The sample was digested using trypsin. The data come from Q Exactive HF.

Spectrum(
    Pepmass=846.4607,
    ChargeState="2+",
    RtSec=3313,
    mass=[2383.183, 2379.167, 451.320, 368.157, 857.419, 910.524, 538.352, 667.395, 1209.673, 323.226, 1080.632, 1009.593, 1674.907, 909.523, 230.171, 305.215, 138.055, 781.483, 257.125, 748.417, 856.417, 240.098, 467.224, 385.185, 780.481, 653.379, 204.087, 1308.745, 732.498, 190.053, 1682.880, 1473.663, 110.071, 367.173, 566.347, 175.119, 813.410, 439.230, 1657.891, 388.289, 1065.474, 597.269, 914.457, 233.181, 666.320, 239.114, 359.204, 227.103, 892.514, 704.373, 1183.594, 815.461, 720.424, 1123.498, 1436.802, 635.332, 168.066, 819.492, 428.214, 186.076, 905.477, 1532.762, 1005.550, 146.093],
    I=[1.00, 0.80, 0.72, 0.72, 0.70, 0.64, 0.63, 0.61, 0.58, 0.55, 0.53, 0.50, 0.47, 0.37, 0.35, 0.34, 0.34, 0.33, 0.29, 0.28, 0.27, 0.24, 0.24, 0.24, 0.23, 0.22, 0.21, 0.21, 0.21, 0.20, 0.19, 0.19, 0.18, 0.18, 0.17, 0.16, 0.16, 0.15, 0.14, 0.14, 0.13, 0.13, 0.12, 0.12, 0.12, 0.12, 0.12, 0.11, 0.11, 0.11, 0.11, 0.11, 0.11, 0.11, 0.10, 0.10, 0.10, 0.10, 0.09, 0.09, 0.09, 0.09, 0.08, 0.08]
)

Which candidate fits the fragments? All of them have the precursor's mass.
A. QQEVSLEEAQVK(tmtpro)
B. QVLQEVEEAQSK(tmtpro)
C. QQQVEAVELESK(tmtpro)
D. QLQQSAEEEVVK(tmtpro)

C
b and y ions matched: 2 for A, 2 for B, 7 for C and 1 for D.

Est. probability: 0.99
Peaks accounted for:
m/z 239.114: b2-H2O
m/z 240.098: b2-NH3
m/z 257.125: b2
m/z 305.215: cleaved tag
m/z 367.173: b3-H2O
m/z 368.157: b3-NH3
m/z 385.185: b3
m/z 428.214: int QVEA
m/z 451.320: y1
m/z 467.224: b4-NH3
m/z 538.352: y2
m/z 666.320: b6-H2O
m/z 667.395: y3
m/z 780.481: y4
m/z 909.523: y5